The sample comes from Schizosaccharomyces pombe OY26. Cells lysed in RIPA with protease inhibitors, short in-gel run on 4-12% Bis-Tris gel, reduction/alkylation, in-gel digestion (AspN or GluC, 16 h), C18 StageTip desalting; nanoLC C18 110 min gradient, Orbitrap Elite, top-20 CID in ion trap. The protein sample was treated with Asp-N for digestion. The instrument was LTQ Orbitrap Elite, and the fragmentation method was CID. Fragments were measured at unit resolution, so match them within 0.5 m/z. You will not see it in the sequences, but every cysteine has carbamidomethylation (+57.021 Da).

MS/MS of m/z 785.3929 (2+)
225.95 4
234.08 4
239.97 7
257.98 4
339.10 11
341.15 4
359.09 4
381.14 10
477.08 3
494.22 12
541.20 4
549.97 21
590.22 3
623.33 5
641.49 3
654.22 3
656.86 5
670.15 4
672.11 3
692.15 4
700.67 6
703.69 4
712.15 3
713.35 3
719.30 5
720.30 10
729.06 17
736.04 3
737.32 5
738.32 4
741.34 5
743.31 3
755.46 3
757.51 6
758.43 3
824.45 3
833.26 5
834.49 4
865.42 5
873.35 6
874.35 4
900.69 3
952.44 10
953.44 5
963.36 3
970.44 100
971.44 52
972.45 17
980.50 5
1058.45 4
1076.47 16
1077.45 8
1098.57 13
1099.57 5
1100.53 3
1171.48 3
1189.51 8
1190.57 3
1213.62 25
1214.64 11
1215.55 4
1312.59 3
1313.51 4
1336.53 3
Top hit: [Acetyl]-AGSVDKPSYELFSK, probability 99%
Molecular formula: C71H108N16O24 | Calculated mass: 1568.7722 Da | Error: -0.6 ppm | Explained intensity: 71% | From protein: Probable ATP-citrate synthase subunit 1 (SPBC1703.07, Q9P7W3) | Observed mass: 1568.771 Da | Order not fixed by the main ion series: G2-S3, S8-Y9, S13-K14
Fragment assignments: 234.08 y2, 239.97 b3-H2O, 257.98 b3, 339.10 b4-H2O, 381.14 y3, 494.22 y4, 549.97 y9^2, 623.33 y5, 656.86 y11^2, 720.30 y13-H2O^2 or y13-NH3^2, 729.06 y13^2, 873.35 y7, 874.35 y7 iso1, 952.44 y8-H2O, 970.44 y8, 971.44 y8 iso1, 1058.45 b10-H2O, 1076.47 b10, 1077.45 b10 iso1, 1098.57 y9, 1099.57 y9 iso1, 1171.48 b11-H2O, 1189.51 b11, 1190.57 b11 iso1, 1213.62 y10, 1214.64 y10 iso1, 1312.59 y11, 1336.53 b12